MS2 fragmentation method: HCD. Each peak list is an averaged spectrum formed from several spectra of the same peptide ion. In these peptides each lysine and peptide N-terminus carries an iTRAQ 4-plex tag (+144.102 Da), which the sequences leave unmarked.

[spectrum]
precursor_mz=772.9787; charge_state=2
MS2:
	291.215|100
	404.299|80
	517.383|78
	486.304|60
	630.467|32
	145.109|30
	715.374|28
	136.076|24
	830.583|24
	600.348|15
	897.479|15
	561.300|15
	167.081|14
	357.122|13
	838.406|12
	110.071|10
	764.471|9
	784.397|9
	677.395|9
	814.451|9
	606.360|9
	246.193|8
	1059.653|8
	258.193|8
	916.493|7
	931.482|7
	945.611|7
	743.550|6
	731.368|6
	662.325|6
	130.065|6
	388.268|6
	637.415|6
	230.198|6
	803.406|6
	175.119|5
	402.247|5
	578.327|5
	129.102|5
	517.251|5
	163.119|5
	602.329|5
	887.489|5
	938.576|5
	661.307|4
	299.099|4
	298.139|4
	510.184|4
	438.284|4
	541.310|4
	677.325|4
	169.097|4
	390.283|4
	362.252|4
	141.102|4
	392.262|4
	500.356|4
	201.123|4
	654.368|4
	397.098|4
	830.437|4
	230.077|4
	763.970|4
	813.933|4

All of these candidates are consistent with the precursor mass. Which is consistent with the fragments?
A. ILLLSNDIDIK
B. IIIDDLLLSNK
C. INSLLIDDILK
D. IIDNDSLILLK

D. Matched b and y ions: 3 for A, 2 for B, 4 for C and 12 for D.

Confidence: very strong, 99%
Matched peaks: 291.215: y1, 404.299: y2, 517.383: y3, 630.467: y4, 743.550: y5, 830.583: y6, 945.611: y7, 1059.653: y8, 258.193: b1, 486.304: b3, 600.348: b4, 715.374: b5, 500.356: y3-NH3, 784.397: b6-H2O, 897.479: b7-H2O, 230.198: a1, 763.970: p-H2O^2, 764.471: p-NH3^2, 201.123: SL internal, 230.077: DN internal, 145.109: whole tag